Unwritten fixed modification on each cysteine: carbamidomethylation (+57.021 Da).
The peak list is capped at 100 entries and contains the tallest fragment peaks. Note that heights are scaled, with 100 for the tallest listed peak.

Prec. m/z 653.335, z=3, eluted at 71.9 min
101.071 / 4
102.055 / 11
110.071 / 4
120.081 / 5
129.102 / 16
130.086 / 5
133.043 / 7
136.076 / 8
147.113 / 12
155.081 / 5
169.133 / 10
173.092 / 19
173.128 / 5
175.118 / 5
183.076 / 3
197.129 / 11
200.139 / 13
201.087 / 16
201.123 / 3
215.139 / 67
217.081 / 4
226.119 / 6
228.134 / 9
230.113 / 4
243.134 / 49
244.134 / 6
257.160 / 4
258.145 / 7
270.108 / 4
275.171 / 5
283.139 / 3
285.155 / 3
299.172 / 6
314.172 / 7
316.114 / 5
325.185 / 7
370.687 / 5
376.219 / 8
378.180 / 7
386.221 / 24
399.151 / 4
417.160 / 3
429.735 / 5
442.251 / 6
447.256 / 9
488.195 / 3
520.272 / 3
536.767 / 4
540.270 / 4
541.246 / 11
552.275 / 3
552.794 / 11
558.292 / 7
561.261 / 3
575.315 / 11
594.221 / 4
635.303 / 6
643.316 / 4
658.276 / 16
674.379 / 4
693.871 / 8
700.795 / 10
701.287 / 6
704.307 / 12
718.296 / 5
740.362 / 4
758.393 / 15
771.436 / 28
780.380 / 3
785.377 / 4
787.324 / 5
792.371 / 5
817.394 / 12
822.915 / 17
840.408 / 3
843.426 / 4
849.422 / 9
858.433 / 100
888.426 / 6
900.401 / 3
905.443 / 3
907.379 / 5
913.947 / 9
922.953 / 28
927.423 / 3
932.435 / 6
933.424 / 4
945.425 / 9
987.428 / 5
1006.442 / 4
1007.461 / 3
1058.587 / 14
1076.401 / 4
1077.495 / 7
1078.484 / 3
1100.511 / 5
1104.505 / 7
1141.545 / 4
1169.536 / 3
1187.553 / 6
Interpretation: LEAEEGRN(+0.98)SLSPVQATQK [99%]
Calculated monoisotopic mass: 1956.9752 Da
Source protein: Ladinin-1 (LAD1, O00515)
Protein's organism: Homo sapiens
Neutral mass: 1956.983 Da
Order not shown by the fragments: G6-R7
Annotation:
imm Q	101.071
imm E	102.055
y1-H2O	129.102
y1-NH3	130.086
y1	147.113
int. AT-H2O	155.081
int. PV-CO	169.133
int. AT	173.092
int. SL-CO	173.128
int. EA-H2O	183.076
int. PV	197.129
int. VQ-CO	200.139
int. EA	201.087
int. SL	201.123
a2	215.139
int. VQ	228.134
int. TQ	230.113
b2	243.134
y2-H2O	257.160
y2-NH3	258.145
y2	275.171
int. VQA	299.172
b3	314.172
int. EEG	316.114
int. PVQ	325.185
y3	376.219
y7++	386.221
y8++	429.735
y4	447.256
y5-NH3	558.292
y5	575.315
y6	674.379
y13++	693.871
y14++	758.393
y7	771.436
b7	785.377
y15++	822.915
y16-H2O++	849.422
y16++	858.433
b8	900.401
y17-H2O++	913.947
y17++	922.953
b9	987.428
y10	1058.587
b10	1100.511
b11-H2O	1169.536
b11	1187.553

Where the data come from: Sample from Homo sapiens. Experimental condition: material: colorectal tissue, microdissected cells (FFPE); clinical group: normal mucosa. The proteins had been digested by trypsin. The fragments were produced by HCD.